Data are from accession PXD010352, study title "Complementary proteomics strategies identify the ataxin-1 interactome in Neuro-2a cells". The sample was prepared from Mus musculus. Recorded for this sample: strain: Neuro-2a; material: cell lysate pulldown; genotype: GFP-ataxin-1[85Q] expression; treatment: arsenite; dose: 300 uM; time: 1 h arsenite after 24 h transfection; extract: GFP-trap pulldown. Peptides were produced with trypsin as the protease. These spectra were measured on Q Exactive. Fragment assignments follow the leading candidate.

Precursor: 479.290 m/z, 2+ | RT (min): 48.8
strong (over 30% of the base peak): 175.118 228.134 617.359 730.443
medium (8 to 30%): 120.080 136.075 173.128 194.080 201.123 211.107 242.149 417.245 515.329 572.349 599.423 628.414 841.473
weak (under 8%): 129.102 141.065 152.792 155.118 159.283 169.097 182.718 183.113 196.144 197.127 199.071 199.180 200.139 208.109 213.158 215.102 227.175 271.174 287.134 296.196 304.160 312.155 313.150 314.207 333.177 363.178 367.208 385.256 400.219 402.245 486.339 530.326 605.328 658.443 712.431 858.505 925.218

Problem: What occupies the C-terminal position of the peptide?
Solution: Arginine, written R.

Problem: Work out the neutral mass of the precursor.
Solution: It is 956.565 Da, since (m/z − 1.00728) × 2 gives that value.

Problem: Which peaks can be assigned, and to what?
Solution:
- 175.118: y1 +R
- 304.160: y2 +E
- 417.245: y3 +L
- 530.326: y4 +L
- 617.359: y5 +S
- 730.443: y6 +L
- 858.505: y7 +Q
- 228.134: b2 +VQ
- 287.134: y2-NH3
- 400.219: y3-NH3
- 712.431: y6-H2O
- 841.473: y7-NH3
- 211.107: b2-NH3
- 200.139: a2
- 173.128: internal LS-CO
- 183.113: internal LS-H2O
- 199.180: internal LL-CO
- 201.123: internal LS
- 227.175: internal LL
- 242.149: internal QL
- 296.196: internal LSL-H2O
- 314.207: internal LSL

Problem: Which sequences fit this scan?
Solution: VQLSLLER [0.99]

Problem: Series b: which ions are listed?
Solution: b2.

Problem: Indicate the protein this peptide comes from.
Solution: Monofunctional C1-tetrahydrofolate synthase, mitochondrial (Mthfd1l, Q3V3R1), residues 397 to 404.

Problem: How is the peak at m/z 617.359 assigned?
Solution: The ion observed at m/z 617.359 is y5. It represents the last 5 residues (SLLER), charge 1+.

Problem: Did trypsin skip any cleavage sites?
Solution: No missed cleavages.